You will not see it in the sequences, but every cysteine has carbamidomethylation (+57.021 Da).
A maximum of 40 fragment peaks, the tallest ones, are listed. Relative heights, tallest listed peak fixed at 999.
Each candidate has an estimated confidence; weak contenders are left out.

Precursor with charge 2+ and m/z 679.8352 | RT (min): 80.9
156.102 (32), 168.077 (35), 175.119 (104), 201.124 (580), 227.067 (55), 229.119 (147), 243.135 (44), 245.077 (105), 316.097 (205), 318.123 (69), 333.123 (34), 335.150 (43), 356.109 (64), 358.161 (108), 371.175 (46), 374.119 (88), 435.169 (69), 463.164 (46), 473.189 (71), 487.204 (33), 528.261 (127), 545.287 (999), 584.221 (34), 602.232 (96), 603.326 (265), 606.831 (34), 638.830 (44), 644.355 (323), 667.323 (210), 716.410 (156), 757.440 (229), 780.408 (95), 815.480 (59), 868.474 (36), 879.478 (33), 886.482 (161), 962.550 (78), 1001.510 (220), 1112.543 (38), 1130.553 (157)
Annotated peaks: 175.119: y(1) +R; 335.150: y(2) +C; 545.287: y(4) +PL; 644.355: y(5) +V; 757.440: y(6) +L; 886.482: y(7) +E; 1001.510: y(8) +D; 1130.553: y(9) +E; 229.119: b(2) +DI; 358.161: b(3) +E; 473.189: b(4) +D; 602.232: b(5) +E; 318.123: y(2)-NH3; 528.261: y(4)-NH3; 868.474: y(7)-H2O; 1112.543: y(9)-H2O; 584.221: b(5)-H2O; 201.124: a(2); 227.067: internal-ED-H2O; 243.135: internal-IE; 245.077: internal-ED; 356.109: internal-EDE-H2O; 371.175: internal-PLC; 374.119: internal-EDE; 487.204: internal-IEDE
ID: DIEDELVPLCR
Reliability: more likely than not, 65%
Next best: DIEDEIVPLCR (less likely, 30%)
Mass alone cannot separate the I and L versions.
Measured neutral mass: 1357.656 Da

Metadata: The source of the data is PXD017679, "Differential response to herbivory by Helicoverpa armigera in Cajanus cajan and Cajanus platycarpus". The sample was sourced from Cajanus cajan. Experimental condition: material: leaf. Protease: trypsin. The mass spectrometer was Q Exactive HF.